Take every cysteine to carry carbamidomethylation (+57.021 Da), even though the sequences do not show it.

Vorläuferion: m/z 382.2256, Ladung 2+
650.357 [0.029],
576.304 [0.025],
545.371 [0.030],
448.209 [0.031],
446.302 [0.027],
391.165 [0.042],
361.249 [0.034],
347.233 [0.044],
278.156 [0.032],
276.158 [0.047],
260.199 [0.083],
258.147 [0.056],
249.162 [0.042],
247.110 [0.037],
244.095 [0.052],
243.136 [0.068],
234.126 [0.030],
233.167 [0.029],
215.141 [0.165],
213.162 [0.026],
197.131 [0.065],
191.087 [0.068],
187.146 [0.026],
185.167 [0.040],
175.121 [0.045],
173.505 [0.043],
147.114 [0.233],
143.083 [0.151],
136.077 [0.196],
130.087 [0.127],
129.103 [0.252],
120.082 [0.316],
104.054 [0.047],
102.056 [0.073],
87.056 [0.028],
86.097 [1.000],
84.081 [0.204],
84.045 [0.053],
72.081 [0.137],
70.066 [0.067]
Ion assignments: 86.097 imm. L/I, 129.103 y1-H2O, 147.114 y1, 84.081 imm. K-NH3, 130.087 y1-NH3, 260.199 y2, 191.087 a2, 104.054 imm. M, 391.165 b4, 545.371 y5
Likeliest peptide: MSATLLK
Assignment confidence: 0.95
Not ruled out: none in contention
Modified residues: none; Calculated monoisotopic mass: 762.4310 Da; Error: +7.4 ppm; Bonds covered: 4 of 6; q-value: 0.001; Source protein: Threonine dehydratase, mitochondrial (ILV1, P00927); Taxon: Saccharomyces cerevisiae; Measured neutral mass: 762.437 Da; Stretches of unproven order: M1-S2, A3-T4

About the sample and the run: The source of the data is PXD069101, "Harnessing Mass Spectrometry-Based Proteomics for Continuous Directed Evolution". Sample source (organism): Saccharomyces cerevisiae. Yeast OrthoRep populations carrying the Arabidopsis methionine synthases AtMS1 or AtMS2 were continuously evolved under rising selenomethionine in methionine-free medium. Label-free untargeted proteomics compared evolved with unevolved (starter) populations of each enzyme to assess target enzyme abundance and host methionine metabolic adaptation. Enzymatic digestion was performed using trypsin. For these spectra the fragmentation method was HCD.